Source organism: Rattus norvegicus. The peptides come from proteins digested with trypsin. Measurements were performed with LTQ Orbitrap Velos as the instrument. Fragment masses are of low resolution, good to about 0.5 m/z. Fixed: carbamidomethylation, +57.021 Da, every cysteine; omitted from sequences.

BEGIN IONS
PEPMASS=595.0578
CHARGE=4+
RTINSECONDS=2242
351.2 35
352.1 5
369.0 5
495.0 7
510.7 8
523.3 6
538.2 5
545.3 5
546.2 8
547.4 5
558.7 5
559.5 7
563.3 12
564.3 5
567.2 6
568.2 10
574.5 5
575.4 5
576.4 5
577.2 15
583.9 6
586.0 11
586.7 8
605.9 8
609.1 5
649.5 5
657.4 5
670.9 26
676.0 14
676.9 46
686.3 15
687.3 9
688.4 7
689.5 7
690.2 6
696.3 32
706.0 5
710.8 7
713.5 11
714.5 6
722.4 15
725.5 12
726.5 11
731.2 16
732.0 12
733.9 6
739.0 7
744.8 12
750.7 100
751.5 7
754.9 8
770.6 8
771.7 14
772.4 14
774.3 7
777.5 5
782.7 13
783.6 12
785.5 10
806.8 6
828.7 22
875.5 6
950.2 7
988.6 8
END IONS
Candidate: KYAAELHLVHWNTKYGDFGK [almost certain, 99%]
PTMs: none | Precursor error: +0.2 ppm | Matched intensity: 44% | Cleavages seen: 9 of 19 | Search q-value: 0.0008 | Protein match: Carbonic anhydrase 2 (Ca2, P27139) | Precursor neutral mass: 2376.202 Da | Residues the ladder does not order: A3-E5, H7-V9, H10-K14, G16-D17, G19-K20
Identified fragments: 750.7 y19^3 | 676.9 y11^2 | 351.2 y3 | 696.3 y18^3 | 686.3 y6 | 782.7 b13^2 or y13^2 | 563.3 b5 | 725.5 b18^3 | 785.5 a7 | 568.2 y14^3 | 687.3 y6 iso1 | 546.2 b5-NH3 | 523.3 y5 | 564.3 b5 iso1 | 545.3 b5-H2O | 352.1 y3 iso1